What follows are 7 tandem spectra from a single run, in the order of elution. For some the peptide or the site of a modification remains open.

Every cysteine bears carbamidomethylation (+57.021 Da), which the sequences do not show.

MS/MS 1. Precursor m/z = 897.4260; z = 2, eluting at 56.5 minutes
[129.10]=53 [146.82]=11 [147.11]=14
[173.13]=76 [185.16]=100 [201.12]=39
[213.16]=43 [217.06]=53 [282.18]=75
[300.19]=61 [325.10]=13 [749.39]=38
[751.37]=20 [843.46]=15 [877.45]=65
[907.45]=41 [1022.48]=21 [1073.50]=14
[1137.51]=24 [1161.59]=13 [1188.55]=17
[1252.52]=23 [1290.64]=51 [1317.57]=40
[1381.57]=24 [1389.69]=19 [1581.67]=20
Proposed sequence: IVSIEDDN[Deamidated]GVM[Oxidation]QDTIK
Reliability: 0.99
Other candidates: none in contention
Chemical formula: C74H124N18O31S; Mass error: -1.5 ppm; Cleavages seen: 9 of 15; Protein match: Nicotinate phosphoribosyltransferase (IGS65_005590, A0AAX1K0Z5); Observed mass: 1792.837 Da
Peak assignments:
129.10: y1-H2O
147.11: y1
173.13: SI-CO internal
185.16: a2
201.12: SI internal
213.16: b2
282.18: b3-H2O
300.19: b3
751.37: y6
843.46: y8-CH4SO
907.45: y8
1022.48: y9
1073.50: y10-CH4SO
1137.51: y10
1252.52: y11
1381.57: y12
1581.67: y14

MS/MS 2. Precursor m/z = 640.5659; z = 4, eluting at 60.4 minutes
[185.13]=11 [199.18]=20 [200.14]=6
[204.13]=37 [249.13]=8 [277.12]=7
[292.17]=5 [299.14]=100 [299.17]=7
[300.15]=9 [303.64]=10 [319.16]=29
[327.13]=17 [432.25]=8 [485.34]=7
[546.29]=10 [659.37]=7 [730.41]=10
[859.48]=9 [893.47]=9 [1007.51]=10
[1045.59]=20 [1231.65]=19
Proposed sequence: YYYYKEDGTLQKNYALNIN[Deamidated]GK
Reliability: 0.90
Other candidates: none in contention
Chemical formula: C118H171N27O37; Mass error: +0.6 ppm; Cleavages seen: 9 of 20; Protein match: Glucosyltransferase-SI (gtfC, P13470); Observed mass: 2558.234 Da
Peak assignments:
185.13: AL internal
204.13: y2
292.17: YK internal
299.14: a2
299.17: ALN internal
319.16: y3
327.13: b2
432.25: y4
546.29: y5
659.37: y6
730.41: y7
893.47: y8
1007.51: y9

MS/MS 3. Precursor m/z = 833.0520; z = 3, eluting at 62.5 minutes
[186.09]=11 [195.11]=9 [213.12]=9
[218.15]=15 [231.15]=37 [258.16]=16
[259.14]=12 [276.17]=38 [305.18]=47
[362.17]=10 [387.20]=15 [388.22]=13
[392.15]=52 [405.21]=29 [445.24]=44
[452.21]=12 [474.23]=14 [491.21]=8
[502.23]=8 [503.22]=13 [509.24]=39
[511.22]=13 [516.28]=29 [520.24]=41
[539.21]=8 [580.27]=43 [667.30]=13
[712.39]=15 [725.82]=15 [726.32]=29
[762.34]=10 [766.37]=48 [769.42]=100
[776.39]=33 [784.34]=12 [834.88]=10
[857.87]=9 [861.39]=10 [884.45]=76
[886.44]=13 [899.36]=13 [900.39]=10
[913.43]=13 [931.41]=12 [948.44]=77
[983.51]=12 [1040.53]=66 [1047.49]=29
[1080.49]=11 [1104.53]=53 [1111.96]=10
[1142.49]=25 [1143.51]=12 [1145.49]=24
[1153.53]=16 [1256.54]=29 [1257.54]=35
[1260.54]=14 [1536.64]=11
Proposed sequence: KFEDFVFNDNHGVN[Deamidated]GPVAGM[Oxidation]SAK
Reliability: 0.90
Other candidates: none in contention
Chemical formula: C110H161N29O36S; Mass error: -1.5 ppm; Cleavages seen: 16 of 22; Protein match: Aldehyde-alcohol dehydrogenase (adhE, A0AAX1K2M4); Observed mass: 2496.134 Da
Peak assignments:
218.15: y2
258.16: b2-H2O
259.14: b2-NH3
276.17: b2
305.18: y3
362.17: DFV internal
387.20: b3-H2O
388.22: y4-CH4SO
392.15: FED internal
405.21: b3
445.24: y5-CH4SO
452.21: y4
502.23: b4-H2O
503.22: b4-NH3
509.24: y5
516.28: y6-CH4SO
520.24: b4
539.21: FEDF internal
580.27: y6
667.30: b5
712.39: y8-CH4SO
725.82: b12^2+
766.37: b6
769.42: y9-CH4SO
776.39: y8
784.34: y16-NH3^2+
857.87: y17-NH3^2+
861.39: b15^2+
913.43: b7
931.41: y10-NH3
948.44: y10
983.51: y11-CH4SO
1040.53: y12-CH4SO
1104.53: y12
1256.54: b10
1257.54: b10 isotope

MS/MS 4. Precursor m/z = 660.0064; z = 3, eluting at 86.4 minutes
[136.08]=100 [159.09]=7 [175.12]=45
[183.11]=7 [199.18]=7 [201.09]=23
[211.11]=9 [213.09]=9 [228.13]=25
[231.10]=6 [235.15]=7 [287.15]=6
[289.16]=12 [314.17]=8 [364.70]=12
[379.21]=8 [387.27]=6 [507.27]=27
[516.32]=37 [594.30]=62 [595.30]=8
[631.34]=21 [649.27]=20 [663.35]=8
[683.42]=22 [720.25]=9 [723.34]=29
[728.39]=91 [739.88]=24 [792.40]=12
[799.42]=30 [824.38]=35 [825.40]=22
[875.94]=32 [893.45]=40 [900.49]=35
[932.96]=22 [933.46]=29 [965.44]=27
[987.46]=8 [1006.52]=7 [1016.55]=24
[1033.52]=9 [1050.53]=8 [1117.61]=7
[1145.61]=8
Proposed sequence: unidentified
Observed mass: 1976.997 Da

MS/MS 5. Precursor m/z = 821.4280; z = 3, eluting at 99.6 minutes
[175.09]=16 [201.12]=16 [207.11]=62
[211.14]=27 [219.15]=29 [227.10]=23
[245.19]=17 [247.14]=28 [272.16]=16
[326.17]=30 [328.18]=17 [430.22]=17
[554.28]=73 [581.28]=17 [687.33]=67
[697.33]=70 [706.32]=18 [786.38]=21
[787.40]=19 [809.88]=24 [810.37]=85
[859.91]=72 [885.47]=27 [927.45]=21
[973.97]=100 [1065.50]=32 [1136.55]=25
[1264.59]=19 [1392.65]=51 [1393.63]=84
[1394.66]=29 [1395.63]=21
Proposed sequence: VFVGSEHTHAAQQ[Deamidated]PEVLDITGLI
Reliability: 0.75
Other candidates: VFVGSEHTHAAQ[Deamidated]QPEVLDITGLI, 0.15
Protein match: Large ribosomal subunit protein uL13 (rplM, A0AAX1K2P0); Observed mass: 2461.262 Da
Peak assignments, taking the likeliest candidate:
219.15: a2
227.10: Q[Deamidated]P internal
245.19: y2
247.14: b2
272.16: ITG internal
326.17: PEV internal
328.18: VLD internal
554.28: PEVLD internal
697.33: b13^2+
810.37: b15^2+
859.91: b16^2+
973.97: b18^2+
1065.50: b10
1136.55: b11
1264.59: b12
1393.63: b13

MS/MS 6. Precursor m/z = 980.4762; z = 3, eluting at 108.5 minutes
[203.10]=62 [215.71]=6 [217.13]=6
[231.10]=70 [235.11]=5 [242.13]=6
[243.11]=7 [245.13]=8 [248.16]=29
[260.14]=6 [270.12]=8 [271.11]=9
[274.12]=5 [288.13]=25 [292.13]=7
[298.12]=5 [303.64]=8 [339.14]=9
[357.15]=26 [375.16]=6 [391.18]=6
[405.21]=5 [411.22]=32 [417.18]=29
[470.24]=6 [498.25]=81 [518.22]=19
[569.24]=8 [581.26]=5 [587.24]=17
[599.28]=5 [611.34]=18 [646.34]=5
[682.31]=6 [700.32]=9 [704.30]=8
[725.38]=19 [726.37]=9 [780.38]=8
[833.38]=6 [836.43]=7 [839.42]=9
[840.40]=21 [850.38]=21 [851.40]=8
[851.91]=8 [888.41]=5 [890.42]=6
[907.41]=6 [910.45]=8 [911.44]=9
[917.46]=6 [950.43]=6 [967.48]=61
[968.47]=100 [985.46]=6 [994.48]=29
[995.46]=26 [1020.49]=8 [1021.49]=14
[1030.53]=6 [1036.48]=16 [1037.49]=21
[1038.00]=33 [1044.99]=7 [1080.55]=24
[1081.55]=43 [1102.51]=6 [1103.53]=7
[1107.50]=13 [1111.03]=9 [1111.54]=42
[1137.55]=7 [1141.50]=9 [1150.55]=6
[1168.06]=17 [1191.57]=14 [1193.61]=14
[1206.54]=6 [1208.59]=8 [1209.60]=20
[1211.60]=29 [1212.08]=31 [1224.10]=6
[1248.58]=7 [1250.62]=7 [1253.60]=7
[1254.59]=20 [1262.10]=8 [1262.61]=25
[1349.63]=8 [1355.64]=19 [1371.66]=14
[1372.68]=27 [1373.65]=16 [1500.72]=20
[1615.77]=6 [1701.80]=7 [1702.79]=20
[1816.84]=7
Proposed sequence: TEWTSIFSGLDSDKYQIGAN[Deamidated]NISYTK
Reliability: 0.50
Other candidates: TEWTSIFSGLDSDKYQIGANN[Deamidated]ISYTK, 0.45
Observed mass: 2938.407 Da
Peak assignments, taking the likeliest candidate:
203.10: a2
231.10: b2
235.11: FS internal
248.16: y2
260.14: WT-CO internal
270.12: WT-H2O internal
288.13: WT internal
292.13: YQ internal
405.21: YQI internal
411.22: y3
417.18: b3
498.25: y4
518.22: b4
587.24: b5-H2O
611.34: y5
700.32: b6-H2O
725.38: y6
840.40: y7
851.91: y15^2+
911.44: y8
968.47: y9
994.48: y18^2+
1038.00: y19^2+
1081.55: y10
1102.51: y20-H2O^2+
1111.54: y20^2+
1168.06: y21^2+
1209.60: y11
1211.60: y22^2+
1253.60: y23-NH3^2+
1262.10: y23^2+
1355.64: y12-NH3
1372.68: y12
1615.77: y14

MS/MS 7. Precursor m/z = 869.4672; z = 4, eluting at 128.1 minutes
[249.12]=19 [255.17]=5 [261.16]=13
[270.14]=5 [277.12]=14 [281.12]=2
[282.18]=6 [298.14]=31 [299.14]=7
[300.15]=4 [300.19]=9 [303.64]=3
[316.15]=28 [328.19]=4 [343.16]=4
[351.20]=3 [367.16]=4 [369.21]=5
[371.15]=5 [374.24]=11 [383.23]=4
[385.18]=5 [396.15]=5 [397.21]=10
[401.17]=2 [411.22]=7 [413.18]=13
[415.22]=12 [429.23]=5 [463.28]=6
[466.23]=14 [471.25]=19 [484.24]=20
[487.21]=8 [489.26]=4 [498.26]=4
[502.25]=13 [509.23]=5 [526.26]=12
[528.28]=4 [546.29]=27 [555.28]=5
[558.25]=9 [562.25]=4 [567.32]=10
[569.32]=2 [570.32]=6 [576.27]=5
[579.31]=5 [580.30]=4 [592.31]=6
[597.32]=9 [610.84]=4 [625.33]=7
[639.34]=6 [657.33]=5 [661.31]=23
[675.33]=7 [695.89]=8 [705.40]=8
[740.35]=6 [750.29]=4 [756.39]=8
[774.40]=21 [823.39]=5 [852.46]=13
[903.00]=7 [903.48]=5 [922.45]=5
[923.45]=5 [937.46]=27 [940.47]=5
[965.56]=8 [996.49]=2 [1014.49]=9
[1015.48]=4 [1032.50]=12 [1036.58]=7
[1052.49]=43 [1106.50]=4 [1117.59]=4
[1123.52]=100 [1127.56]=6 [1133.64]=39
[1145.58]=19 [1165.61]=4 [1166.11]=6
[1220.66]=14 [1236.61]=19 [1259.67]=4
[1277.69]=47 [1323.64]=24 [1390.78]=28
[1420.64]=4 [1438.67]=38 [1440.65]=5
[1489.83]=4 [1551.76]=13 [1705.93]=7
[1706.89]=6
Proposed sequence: EFIDAVKNN[Deamidated]IPSNNLVDTVIGSPALFLEGMKK
Reliability: 0.45
Other candidates: EFIDAVKN[Deamidated]NIPSNNLVDTVIGSPALFLEGMKK, 0.40
Protein match: Triosephosphate isomerase (tpiA, P72484); Observed mass: 3473.840 Da
Peak assignments, taking the likeliest candidate:
249.12: a2
277.12: b2
281.12: PSN-H2O internal
282.18: PAL internal
298.14: VDT-H2O internal
299.14: PSN internal
300.15: IDA internal
316.15: VDT internal
328.19: LVD internal
343.16: NN[Deamidated]I internal
369.21: SPAL internal
413.18: PSNN internal
415.22: VDTV internal
429.23: LVDT internal
463.28: y4
471.25: KNN[Deamidated]I internal
487.21: b4-H2O
526.26: PSNNL internal
558.25: b5-H2O
567.32: y10^2+
576.27: b5
592.31: y5
610.84: y11^2+
625.33: PSNNLV internal
639.34: y12^2+
657.33: b6-H2O
675.33: b6
695.89: y13^2+
705.40: y6
852.46: y7
903.00: y17^2+
965.56: y8
1014.49: b9-H2O
1015.48: b9-NH3
1032.50: b9
1036.58: y9
1117.59: a10
1127.56: b10-H2O
1133.64: y10
1145.58: b10
1165.61: y22^2+
1166.11: y22^2+ isotope
1220.66: y11
1259.67: y12-H2O
1277.69: y12
1390.78: y13
1489.83: y14
1705.93: y16

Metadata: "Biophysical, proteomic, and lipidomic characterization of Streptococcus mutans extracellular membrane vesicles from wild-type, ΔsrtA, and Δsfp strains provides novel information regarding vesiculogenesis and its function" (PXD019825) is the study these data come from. The biological material was derived from Streptococcus mutans serotype C. Experimental condition: material: cytoplasmic membrane; medium: Terleckyj defined medium; genotype: srtA deletion. Digestion protease: trypsin. Spectra from Q Exactive HF.